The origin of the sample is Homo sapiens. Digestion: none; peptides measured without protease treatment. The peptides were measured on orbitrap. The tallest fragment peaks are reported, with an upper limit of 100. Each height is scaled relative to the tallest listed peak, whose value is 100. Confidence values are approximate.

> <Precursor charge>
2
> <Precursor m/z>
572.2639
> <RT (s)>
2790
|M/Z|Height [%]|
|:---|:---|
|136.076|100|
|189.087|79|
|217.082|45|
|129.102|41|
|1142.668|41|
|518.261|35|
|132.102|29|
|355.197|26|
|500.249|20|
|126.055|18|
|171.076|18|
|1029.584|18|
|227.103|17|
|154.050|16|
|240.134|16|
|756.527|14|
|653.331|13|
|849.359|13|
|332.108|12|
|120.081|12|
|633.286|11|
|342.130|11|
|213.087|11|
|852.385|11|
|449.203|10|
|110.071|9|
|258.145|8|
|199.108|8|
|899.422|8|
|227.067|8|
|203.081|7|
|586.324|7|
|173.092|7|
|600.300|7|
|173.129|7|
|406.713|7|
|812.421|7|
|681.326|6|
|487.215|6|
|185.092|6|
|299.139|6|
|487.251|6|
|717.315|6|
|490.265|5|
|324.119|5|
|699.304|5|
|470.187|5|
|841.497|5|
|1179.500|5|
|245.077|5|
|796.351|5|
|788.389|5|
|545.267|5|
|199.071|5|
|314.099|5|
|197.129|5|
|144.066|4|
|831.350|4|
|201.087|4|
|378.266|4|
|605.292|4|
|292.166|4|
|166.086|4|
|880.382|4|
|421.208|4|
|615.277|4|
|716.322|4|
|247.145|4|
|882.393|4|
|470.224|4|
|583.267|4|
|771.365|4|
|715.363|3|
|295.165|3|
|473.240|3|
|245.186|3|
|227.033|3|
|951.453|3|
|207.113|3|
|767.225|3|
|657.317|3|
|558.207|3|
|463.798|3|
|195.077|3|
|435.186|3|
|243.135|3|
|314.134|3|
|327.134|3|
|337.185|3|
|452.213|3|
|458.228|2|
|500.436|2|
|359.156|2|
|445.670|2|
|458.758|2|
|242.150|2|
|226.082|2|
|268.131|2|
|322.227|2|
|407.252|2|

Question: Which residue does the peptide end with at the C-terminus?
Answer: Leucine or isoleucine [L/I].

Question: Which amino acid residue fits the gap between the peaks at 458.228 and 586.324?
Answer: The gap comes to 128.096. The residue that fits is lysine (K), residue mass 128.095.

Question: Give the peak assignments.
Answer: 132.102 [y1 +L] | 295.165 [y2 +Y] | 458.228 [y3 +Y] | 586.324 [y4 +K] | 715.363 [y5 +E] | 812.421 [y6 +P] | 406.713 [y6 2+] | 217.082 [b2 +SE] | 332.108 [b3 +D] | 558.207 [b5 +PE] | 849.359 [b7 +KY] | 199.071 [b2-H2O] | 314.099 [b3-H2O] | 831.350 [b7-H2O] | 189.087 [a2] | 324.119 [int. EDP-H2O] | 337.185 [int. PEK-H2O] | 342.130 [int. EDP] | 355.197 [int. PEK] | 421.208 [int. EKY] | 470.224 [int. DPEK] | 518.261 [int. PEKY] | 681.326 [int. PEKYY] | 136.076 [immonium Y]

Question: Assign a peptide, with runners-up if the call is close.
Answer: SEDPEKYYL, probability 0.99
Probable co-eluting peptide: KEDNIGNQLL/2 at m/z 572.30, with 245.186 [y2] | 258.145 [b2] | 487.215 [b4] | 600.300 [b5] | 657.317 [b6] | 771.365 [b7] | 899.422 [b8]